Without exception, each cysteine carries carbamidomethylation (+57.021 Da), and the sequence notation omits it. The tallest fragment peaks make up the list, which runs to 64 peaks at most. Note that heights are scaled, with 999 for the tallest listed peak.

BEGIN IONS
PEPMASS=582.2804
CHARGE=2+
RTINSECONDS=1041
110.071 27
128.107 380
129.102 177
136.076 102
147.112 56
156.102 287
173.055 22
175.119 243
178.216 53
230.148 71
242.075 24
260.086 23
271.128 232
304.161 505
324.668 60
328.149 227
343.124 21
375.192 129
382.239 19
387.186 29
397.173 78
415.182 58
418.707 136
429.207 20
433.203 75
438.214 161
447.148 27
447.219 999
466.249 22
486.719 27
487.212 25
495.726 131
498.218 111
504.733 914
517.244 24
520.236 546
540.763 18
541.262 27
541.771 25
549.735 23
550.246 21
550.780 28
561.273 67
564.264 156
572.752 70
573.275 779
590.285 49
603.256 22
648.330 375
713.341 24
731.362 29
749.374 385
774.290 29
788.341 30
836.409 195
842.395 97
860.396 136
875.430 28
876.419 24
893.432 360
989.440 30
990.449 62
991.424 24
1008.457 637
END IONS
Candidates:
1. [Acetyl]-LDGSTKSEER | 90%
Modifications: acetylation on the N-terminus
Formula: C46H78N14O21
Calculated monoisotopic mass: 1162.5466 Da
Explained intensity: 88%
Bonds covered: 9 of 9
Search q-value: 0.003
Residues whose order the peaks leave open: none
Matched peaks:
175.12	y1 +R
304.16	y2 +E
433.20	y3 +E
520.24	y4 +S
648.33	y5 +K
324.67	y5(2+)
749.37	y6 +T
375.19	y6(2+)
836.41	y7 +S
418.71	y7(2+)
893.43	y8 +G
447.22	y8(2+)
1008.46	y9 +D
504.73	y9(2+)
156.10	b1 +[Acetyl]-L
271.13	b2 +D
328.15	b3 +G
415.18	b4 +S
731.36	b7 +TKS
860.40	b8 +E
989.44	b9 +E
438.21	y8-H2O(2+)
990.45	y9-H2O
991.42	y9-NH3
495.73	y9-H2O(2+)
397.17	b4-H2O
498.22	b5-H2O
713.34	b7-H2O
842.40	b8-H2O
128.11	a1
387.19	a4
573.28	precursor-H2O(2+)
173.06	internal DG
230.15	internal TK
242.08	internal DGS-H2O
260.09	internal DGS

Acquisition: Recorded for this sample: run type: standard; material: synthetic tryptic peptide pool. Instrument = Orbitrap Fusion ETD; fragmentation = HCD. Source: synthetic peptides.